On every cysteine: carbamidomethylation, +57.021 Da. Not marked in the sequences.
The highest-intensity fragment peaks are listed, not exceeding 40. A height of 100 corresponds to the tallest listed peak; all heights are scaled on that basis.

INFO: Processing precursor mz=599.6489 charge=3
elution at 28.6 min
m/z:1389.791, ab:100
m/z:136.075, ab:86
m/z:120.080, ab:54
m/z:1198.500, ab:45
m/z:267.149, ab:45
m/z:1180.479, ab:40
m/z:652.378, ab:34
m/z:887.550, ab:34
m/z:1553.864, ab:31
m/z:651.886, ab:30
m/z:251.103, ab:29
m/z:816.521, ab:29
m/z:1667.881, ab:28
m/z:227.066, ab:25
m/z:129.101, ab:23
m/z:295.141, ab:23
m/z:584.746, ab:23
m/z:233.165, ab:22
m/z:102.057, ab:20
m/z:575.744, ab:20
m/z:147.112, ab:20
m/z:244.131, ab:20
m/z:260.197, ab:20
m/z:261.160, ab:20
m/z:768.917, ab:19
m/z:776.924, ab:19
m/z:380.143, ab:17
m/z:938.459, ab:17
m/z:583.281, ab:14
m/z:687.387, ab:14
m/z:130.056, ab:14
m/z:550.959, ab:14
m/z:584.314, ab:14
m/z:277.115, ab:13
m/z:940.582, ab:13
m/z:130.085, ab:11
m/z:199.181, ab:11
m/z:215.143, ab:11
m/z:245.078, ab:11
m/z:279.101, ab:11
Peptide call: [Acetyl]-SDYSSQTVASLKEVLK - 99%
Modifications: acetylation on the N-terminus
Monoisotopic mass: 1795.9204 Da
Mass error: +2.5 ppm
Intensity explained: 48%
Bond coverage: 8 of 15
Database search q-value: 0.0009
Observed mass: 1795.925 Da
Peak assignments:
y1 147.112
y2 260.197
y7 816.521
y8 887.550
y12^2 651.886
y13 1389.791
y14^2 776.924
y15 1667.881
b2 245.078
y1-H2O 129.101
y1-NH3 130.085
b2-H2O 227.066
a1 102.057
a3 380.143
int. YS 251.103
immonium Y 136.075

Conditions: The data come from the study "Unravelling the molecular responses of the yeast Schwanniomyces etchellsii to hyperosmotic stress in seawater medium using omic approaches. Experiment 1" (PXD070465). Experimental condition: organism: Schwanniomyces etchellsii; strain: CECT 11406; material: yeast cells. Enzyme: trypsin. The spectra were recorded on TripleTOF 6600+.